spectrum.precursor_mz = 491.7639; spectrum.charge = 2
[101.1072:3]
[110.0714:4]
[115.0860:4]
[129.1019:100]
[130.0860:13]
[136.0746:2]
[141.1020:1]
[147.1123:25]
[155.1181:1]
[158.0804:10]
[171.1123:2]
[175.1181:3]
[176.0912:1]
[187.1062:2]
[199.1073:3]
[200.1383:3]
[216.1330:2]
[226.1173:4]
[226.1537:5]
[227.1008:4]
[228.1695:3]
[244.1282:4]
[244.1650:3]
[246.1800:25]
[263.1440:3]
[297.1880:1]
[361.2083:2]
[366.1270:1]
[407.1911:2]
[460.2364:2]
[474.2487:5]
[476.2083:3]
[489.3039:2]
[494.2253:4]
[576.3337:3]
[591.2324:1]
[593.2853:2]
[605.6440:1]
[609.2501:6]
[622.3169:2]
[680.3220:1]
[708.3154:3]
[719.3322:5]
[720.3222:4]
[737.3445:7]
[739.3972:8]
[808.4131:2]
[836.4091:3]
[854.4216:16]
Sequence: KDYSKDVK
Estimated probability: 99%
Molecular formula: C43H71N11O15
Calculated mass: 981.5131 Da
Error: +0.1 ppm
Backbone bonds with an ion: 7 of 7
Protein: E3 ubiquitin-protein ligase RBBP6 (RBBP6, Q7Z6E9)
Residues: 1112-1119
Observed mass: 981.513 Da
Order not shown by the fragments: none
Peaks accounted for: 147.1123 y1+; 246.1800 y2+; 361.2083 y3+; 489.3039 y4+; 576.3337 y5+; 739.3972 y6+; 854.4216 y7+; 244.1282 b2+; 407.1911 b3+; 494.2253 b4+; 622.3169 b5+; 737.3445 b6+; 836.4091 b7+; 129.1019 y1-H2O+; 130.0860 y1-NH3+; 228.1695 y2-H2O+; 226.1173 b2-H2O+; 227.1008 b2-NH3+; 476.2083 b4-H2O+; 719.3322 b6-H2O+; 720.3222 b6-NH3+; 101.1072 a1+; 216.1330 a2+; 808.4131 a7+; 366.1270 int. DYS; 136.0746 immonium Y

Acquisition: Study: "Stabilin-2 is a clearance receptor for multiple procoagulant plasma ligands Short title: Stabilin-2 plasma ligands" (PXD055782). Species of origin: Homo sapiens. The study looks for plasma proteins cleared by the receptor stabilin-2, whose damaging variants are linked to venous thrombosis. Cells stably expressing stabilin-2 fused to TurboID were incubated with human plasma and biotin. Biotinylated proteins from endocytic vesicles were purified on streptavidin and identified by mass spectrometry to find stabilin-2 specific ligands. The sample: material: cultured cells incubated with human plasma; treatment: human plasma and biotin (TurboID proximity labeling); extract: streptavidin pull-down of biotinylated proteins. Cleavage enzyme: trypsin. Data were collected with HCD fragmentation on Q Exactive.